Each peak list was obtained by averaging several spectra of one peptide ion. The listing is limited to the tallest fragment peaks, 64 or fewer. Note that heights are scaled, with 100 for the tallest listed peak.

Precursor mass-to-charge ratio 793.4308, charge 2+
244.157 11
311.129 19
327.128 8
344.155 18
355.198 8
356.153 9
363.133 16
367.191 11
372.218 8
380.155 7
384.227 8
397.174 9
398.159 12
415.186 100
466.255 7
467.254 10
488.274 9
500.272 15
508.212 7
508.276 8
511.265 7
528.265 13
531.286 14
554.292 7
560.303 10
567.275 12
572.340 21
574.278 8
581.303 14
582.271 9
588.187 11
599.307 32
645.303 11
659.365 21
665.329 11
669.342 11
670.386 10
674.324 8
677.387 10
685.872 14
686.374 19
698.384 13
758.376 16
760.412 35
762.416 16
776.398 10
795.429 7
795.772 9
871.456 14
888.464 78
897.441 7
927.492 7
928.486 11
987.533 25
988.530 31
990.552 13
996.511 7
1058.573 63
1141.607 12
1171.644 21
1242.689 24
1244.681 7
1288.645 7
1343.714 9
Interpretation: SQQALAVQTSSLQPK
Match probability: 0.99
Mods: none | Elemental formula: C67H116N20O24 | Calculated mass: 1584.8471 Da | Intensity explained: 65% | Bond coverage: 11 of 14 | Order not fixed by the main ion series: S1-Q2, S11-L12, P14-K15
What each peak is:
ion	m/z
b4	415.186
y8	888.464
y10	1058.573
y7	760.412
b6	599.307
y9 iso1	988.530
y9	987.533
y12	1242.689
y11	1171.644
y5	572.340
y6	659.365
y13²⁺ iso1	686.374
b3	344.155
a5	500.272
b6-H2O	581.303
y8-NH3	871.456
y13²⁺	685.872
b7	698.384
b5	528.265
b4-NH3	398.159
y2	244.157
a7	670.386
b4-H2O	397.174
b6-NH3	582.271
y3-NH3	355.198
b3-NH3	327.128
y3	372.218
b9	927.492
b10-H2O	996.511

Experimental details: Origin (species): Zea mays. Fragmentation was done with CID.